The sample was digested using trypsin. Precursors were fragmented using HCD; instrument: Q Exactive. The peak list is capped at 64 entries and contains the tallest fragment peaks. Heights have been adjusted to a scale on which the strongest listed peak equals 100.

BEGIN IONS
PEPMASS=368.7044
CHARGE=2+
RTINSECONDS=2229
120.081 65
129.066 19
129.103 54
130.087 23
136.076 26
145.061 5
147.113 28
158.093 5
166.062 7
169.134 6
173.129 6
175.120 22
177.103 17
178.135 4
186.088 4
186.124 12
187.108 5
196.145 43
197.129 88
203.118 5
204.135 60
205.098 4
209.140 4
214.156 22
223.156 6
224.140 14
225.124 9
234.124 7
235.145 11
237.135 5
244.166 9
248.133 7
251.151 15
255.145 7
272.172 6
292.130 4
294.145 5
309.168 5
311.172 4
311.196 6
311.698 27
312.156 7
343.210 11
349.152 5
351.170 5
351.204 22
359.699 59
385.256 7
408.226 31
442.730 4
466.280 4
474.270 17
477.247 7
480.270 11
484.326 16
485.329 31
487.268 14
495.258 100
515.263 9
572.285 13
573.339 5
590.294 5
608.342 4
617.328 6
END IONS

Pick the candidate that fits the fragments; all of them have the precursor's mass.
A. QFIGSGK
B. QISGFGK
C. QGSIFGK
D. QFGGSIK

B = QISGFGK.

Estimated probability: 0.99
Assignments:
ion	m/z
y1	147.113
y2	204.135
y3	351.204
y4	408.226
y5	495.258
y5^2	248.133
y6	608.342
b6	590.294
y1-H2O	129.103
y1-NH3	130.087
y2-H2O	186.124
y2-NH3	187.108
y5-H2O	477.247
b2-H2O	224.140
b2-NH3	225.124
b3-H2O	311.172
b3-NH3	312.156
b5-H2O	515.263
b6-H2O	572.285
a2	214.156
prec-H2O^2	359.699
internal SG	145.061
internal GF-CO	177.103
internal GF	205.098
internal SGF	292.130
internal SGFG	349.152
imm. F	120.081